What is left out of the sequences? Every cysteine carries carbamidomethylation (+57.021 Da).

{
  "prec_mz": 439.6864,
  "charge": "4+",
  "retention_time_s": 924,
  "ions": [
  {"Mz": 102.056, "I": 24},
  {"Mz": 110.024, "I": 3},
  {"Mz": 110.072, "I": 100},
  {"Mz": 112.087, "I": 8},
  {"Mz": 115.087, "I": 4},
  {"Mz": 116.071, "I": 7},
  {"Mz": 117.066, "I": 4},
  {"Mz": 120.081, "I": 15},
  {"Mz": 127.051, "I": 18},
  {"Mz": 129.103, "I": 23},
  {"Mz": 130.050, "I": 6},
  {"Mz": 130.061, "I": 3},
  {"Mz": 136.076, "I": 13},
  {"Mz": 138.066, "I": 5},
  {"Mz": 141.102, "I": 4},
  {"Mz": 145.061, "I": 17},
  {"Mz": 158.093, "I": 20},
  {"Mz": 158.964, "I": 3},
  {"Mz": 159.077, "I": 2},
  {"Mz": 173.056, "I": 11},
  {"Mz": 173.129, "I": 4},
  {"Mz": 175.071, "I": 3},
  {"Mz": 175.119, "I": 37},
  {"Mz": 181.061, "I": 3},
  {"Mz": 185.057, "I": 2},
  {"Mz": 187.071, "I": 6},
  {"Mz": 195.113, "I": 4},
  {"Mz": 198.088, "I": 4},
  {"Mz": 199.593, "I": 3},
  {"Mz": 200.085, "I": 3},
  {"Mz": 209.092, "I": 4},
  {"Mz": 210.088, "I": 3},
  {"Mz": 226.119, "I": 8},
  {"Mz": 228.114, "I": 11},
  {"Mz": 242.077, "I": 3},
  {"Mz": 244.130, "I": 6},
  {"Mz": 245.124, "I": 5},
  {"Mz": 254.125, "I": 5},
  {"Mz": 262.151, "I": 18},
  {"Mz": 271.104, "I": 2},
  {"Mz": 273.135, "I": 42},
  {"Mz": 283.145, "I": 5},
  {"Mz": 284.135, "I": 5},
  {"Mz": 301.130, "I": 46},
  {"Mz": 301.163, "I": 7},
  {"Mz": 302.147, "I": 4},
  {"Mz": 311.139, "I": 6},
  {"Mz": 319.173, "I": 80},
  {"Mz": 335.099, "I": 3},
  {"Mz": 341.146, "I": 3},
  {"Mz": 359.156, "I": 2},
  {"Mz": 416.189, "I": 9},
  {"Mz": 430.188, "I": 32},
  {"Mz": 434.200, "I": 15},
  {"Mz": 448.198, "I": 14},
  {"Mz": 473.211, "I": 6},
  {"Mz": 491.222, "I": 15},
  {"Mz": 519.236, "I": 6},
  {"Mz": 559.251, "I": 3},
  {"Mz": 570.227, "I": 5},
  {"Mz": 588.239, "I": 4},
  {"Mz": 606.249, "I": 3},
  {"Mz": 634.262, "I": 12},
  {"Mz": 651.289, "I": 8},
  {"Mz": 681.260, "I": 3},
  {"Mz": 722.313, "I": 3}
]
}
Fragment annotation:
- E immonium, 102.056
- H immonium, 110.072
- R-NH3 immonium, 112.087
- internal SG-CO, 117.066
- F immonium, 120.081
- internal SG-H2O, 127.051
- Y immonium, 136.076
- internal SG, 145.061
- y1-NH3, 158.093
- internal AD-CO, 159.077
- internal DG, 173.056
- y1, 175.119
- internal AD, 187.071
- y4-NH3++, 209.092
- internal DK, 244.130
- y2-NH3, 245.124
- y2, 262.151
- a2, 273.135
- internal YF-CO, 283.145
- b2, 301.130
- y3-H2O, 301.163
- y3-NH3, 302.147
- internal YF, 311.139
- y3, 319.173
- internal DKD, 359.156
- y4-H2O, 416.189
- b3-H2O, 430.188
- y4, 434.200
- b3, 448.198
- y5-H2O, 473.211
- y5, 491.222
- b4, 519.236
- y6-H2O, 588.239
- y6, 606.249
- b5, 634.262
Top hit: HYFADKDSGEDGDGSR - near certain, 99%
Modified residues: none
Formula: C72H102N22O30
Calculated monoisotopic mass: 1754.7132 Da
Precursor error: +1.9 ppm
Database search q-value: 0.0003

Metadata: Cleaved with trypsin. Mass spectrometer used: Q Exactive.